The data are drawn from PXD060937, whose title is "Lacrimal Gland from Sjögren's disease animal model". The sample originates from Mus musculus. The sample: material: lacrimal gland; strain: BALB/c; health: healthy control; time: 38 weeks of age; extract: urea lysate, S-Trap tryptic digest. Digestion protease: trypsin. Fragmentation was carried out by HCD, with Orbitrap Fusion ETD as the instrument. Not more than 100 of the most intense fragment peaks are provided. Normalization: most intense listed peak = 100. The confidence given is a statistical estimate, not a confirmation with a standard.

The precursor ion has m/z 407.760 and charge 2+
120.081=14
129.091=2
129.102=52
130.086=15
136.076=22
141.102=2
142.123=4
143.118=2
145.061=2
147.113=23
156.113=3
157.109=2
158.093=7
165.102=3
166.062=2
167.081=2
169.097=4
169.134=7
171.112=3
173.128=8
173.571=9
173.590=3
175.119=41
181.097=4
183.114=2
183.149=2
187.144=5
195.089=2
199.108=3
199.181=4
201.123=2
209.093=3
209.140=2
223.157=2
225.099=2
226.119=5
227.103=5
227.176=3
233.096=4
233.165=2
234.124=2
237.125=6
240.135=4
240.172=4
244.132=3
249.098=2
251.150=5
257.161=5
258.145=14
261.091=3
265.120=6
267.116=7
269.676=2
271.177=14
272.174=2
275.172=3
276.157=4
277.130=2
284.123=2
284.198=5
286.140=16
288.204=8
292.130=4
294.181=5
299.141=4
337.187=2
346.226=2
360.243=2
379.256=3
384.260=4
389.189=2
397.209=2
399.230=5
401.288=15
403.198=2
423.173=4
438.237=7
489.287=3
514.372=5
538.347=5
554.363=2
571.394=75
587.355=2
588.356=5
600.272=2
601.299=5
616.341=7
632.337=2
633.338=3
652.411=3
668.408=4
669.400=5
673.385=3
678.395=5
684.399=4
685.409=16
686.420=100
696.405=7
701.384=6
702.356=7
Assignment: KDLGIIR
How sure: 90%
Other possibilities: KDGLIIR 10%
Molecular formula: C36H67N11O10
Matched intensity: 43%
Species: Mus musculus
Order not fixed by the main ion series: L3-G4
Fragment matches, taking the likeliest candidate: 175.119 = y1, 288.204 = y2, 401.288 = y3, 571.394 = y5, 686.420 = y6, 244.132 = b2, 157.109 = y1-H2O, 158.093 = y1-NH3, 271.177 = y2-NH3, 384.260 = y3-NH3, 554.363 = y5-NH3, 668.408 = y6-H2O, 669.400 = y6-NH3, 226.119 = b2-H2O, 227.103 = b2-NH3, 397.209 = b4-NH3, 199.108 = b4-NH3++, 284.198 = internal LGI, 286.140 = internal DLG